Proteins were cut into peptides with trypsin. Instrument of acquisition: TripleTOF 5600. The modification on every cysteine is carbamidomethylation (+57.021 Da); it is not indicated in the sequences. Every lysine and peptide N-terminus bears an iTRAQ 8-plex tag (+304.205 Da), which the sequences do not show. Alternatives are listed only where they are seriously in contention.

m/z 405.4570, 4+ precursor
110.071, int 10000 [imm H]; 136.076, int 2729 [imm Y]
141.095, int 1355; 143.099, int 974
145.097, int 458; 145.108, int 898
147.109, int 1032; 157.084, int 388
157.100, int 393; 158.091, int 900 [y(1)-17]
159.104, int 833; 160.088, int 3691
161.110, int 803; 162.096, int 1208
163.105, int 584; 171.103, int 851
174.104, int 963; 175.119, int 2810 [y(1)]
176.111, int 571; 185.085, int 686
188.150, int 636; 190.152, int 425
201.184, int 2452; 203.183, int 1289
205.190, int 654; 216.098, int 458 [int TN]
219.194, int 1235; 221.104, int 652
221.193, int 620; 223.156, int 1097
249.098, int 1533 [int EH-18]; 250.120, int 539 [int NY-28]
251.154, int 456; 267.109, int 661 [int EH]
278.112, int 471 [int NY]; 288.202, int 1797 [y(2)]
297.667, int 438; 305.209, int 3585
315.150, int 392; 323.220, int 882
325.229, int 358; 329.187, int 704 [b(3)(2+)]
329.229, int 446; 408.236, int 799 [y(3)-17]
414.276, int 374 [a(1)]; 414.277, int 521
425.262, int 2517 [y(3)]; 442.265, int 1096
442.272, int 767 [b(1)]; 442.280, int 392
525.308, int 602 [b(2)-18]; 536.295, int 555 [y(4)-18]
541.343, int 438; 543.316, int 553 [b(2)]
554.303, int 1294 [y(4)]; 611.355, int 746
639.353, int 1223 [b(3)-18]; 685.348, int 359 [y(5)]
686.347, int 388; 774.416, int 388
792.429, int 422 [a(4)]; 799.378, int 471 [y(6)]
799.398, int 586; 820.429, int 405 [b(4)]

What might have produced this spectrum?
HTNYNMEHIR
Reliability: 99%

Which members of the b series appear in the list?
b1, b2, b3 and b4.

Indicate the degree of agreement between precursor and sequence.
We calculate m/z 405.4570, so the error is 0.0 ppm.

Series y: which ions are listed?
y1, y2, y3, y4, y5 and y6.